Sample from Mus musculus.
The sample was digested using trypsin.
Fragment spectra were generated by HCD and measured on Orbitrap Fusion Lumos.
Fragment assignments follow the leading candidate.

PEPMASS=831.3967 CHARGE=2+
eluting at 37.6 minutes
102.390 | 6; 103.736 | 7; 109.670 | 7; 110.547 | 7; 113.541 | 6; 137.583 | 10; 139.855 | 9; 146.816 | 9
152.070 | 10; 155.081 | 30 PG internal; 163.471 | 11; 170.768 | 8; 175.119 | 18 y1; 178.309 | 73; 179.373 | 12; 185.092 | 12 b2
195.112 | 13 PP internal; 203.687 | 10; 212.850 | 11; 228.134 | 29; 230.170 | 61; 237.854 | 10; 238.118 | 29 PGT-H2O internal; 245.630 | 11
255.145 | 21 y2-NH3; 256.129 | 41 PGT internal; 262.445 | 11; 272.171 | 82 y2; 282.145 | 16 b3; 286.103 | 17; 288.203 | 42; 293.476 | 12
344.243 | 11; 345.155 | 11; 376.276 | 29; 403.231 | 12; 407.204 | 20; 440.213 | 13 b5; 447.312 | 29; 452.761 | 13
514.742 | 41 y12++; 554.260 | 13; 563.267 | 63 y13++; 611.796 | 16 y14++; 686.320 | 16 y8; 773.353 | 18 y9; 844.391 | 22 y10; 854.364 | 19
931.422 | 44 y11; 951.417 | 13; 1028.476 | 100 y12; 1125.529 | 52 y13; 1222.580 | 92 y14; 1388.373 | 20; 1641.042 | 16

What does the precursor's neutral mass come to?
Computed: 1660.779 Da. Method: (m/z − 1.00728) × 2.

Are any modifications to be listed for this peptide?
Yes, the peptide bears acetylation on the N-terminus.

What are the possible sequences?
[Acetyl]-AAPGTPPPSASGGGGGEPR, 0.99

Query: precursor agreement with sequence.
Error in ppm: -1.0 (calculated m/z 831.3975).

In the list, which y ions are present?
y1, y2, y8, y9, y10, y11, y12, y13 and y14.